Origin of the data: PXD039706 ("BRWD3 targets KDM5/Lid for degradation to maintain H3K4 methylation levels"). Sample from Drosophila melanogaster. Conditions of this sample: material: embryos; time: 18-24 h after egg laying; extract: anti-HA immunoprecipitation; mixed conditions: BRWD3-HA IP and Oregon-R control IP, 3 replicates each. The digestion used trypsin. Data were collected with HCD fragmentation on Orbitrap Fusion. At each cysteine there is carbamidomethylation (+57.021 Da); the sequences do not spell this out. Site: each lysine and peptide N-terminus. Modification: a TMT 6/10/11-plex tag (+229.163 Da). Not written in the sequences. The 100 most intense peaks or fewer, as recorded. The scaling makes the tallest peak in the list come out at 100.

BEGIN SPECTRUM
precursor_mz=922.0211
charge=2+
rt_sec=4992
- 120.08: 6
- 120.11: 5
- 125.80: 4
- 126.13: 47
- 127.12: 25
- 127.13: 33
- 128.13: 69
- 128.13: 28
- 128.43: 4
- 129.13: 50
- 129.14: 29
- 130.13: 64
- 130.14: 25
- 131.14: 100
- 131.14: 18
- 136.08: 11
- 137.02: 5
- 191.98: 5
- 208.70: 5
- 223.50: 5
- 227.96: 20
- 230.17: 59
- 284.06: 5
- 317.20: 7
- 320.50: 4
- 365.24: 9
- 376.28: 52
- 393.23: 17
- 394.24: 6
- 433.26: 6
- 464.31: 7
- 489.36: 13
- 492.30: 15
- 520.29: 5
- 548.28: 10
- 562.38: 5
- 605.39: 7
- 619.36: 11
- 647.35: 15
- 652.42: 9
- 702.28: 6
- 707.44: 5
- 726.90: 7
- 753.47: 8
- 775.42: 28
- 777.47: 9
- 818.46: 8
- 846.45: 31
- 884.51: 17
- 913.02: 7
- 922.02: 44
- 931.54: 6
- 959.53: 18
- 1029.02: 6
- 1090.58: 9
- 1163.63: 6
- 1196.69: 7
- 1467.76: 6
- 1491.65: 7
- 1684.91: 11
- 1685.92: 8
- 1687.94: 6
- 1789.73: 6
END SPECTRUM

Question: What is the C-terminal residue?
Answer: Lysine, i.e. K.

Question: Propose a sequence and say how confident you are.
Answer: SGSSVQAIMTYLK
Posterior probability: 99%

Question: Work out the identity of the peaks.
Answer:
- 126.13: reporter
- 127.12: reporter
- 127.13: reporter
- 128.13: reporter
- 128.13: reporter
- 129.13: reporter
- 129.14: reporter
- 130.13: reporter
- 130.14: reporter
- 131.14: reporter
- 131.14: reporter
- 136.08: Y immonium
- 230.17: intact tag
- 317.20: b1
- 376.28: y1
- 433.26: a3
- 489.36: y2
- 520.29: a4
- 548.28: b4
- 619.36: a5
- 647.35: b5
- 652.42: y3
- 726.90: y11-NH3++
- 753.47: y4
- 775.42: b6
- 818.46: a7
- 846.45: b7
- 884.51: y5
- 913.02: p-H2O++
- 922.02: p++
- 931.54: a8
- 959.53: b8
- 1090.58: b9
- 1196.69: y8
- 1467.76: b12

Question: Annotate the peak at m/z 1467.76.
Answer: Ion b12 is the peak at m/z 1467.76: the first 12 residues (SGSSVQAIMTYL), charge 1+.

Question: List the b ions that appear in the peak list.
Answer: b1, b4, b5, b6, b7, b8, b9 and b12.